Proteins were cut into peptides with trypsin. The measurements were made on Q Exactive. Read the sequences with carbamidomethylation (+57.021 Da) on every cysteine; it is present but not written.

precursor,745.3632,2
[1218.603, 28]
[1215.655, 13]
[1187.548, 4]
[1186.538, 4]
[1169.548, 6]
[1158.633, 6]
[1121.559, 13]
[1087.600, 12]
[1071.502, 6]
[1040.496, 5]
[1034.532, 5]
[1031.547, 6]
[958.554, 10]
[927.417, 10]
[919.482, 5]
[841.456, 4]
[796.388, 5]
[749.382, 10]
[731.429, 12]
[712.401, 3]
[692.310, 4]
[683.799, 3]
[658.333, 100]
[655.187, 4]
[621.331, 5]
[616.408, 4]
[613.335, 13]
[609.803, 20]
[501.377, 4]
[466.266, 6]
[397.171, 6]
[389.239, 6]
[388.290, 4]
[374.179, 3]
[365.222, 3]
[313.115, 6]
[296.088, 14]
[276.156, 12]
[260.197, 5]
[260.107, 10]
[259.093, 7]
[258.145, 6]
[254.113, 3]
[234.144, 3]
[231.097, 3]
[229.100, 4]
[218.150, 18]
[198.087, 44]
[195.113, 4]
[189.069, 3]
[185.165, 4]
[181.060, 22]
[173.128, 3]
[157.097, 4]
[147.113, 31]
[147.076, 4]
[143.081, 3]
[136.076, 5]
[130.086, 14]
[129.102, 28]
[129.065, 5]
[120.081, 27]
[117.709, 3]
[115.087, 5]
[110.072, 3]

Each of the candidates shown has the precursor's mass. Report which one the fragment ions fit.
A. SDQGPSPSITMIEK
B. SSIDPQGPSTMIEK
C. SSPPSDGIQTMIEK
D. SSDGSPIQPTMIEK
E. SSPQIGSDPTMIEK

The answer is C, SSPPSDGIQTMIEK. b and y ions with a match: 4 for A, 5 for B, 11 for C, 5 for D and 7 for E.

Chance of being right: 0.99
Fragment matches:
y1-H2O	129.10
y1-NH3	130.09
a2	147.08
y1	147.11
internal-PP	195.11
b3-H2O	254.11
y2-H2O	258.15
y2	276.16
y3	389.24
internal-PPSD	397.17
y11^2	609.80
y5	621.33
y12^2	658.33
y6	749.38
y8	919.48
y9	1034.53
y10	1121.56
y11	1218.60